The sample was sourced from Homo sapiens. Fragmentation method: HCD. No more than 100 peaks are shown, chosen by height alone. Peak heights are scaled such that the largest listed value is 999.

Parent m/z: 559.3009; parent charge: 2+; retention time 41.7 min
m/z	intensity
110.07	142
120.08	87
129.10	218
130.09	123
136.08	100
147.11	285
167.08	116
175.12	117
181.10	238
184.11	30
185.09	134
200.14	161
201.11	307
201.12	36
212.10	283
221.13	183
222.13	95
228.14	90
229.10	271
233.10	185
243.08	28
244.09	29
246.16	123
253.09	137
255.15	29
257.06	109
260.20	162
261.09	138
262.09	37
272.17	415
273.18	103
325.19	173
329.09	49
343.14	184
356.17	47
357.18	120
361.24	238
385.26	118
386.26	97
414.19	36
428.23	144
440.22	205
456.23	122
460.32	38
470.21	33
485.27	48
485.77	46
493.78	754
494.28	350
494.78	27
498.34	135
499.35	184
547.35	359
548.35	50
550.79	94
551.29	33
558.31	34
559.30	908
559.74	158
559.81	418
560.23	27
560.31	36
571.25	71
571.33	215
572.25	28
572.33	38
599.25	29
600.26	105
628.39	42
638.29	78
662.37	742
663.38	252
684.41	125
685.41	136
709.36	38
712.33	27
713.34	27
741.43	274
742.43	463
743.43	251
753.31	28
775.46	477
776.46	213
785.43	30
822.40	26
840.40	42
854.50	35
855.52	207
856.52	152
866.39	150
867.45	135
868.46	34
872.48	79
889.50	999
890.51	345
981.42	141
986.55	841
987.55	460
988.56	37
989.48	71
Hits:
1. MPNLDSVTLK, 0.99
Molecular formula: C48H84N12O16S
Error: +2.1 ppm
Explained intensity: 60%
Backbone bonds with an ion: 9 of 9
Protein's organism: Homo sapiens
Measured neutral mass: 1116.587 Da
Assignments: 129.10 y1-H2O, 130.09 y1-NH3, 147.11 y1, 184.11 internal-PN-CO, 200.14 internal-NL-CO, 201.11 a2, 201.12 internal-VT, 212.10 internal-PN, 228.14 internal-NL, 229.10 b2, 260.20 y2, 325.19 internal-PNL, 343.14 b3, 361.24 y3, 428.23 a4, 440.22 internal-PNLD, 456.23 b4, 460.32 y4, 485.27 y9-NH3^2+, 485.77 y9-NH3^2+ M+1, 493.78 y9^2+, 494.28 y9^2+ M+1, 494.78 y9^2+ M+2, 547.35 y5, 548.35 y5 M+1, 550.79 precursor-NH3^2+, 551.29 precursor-NH3^2+ M+1, 559.30 precursor^2+, 571.25 b5, 662.37 y6, 663.38 y6 M+1, 775.46 y7, 776.46 y7 M+1, 872.48 y8-NH3, 889.50 y8, 890.51 y8 M+1, 986.55 y9, 987.55 y9 M+1, 988.56 y9 M+2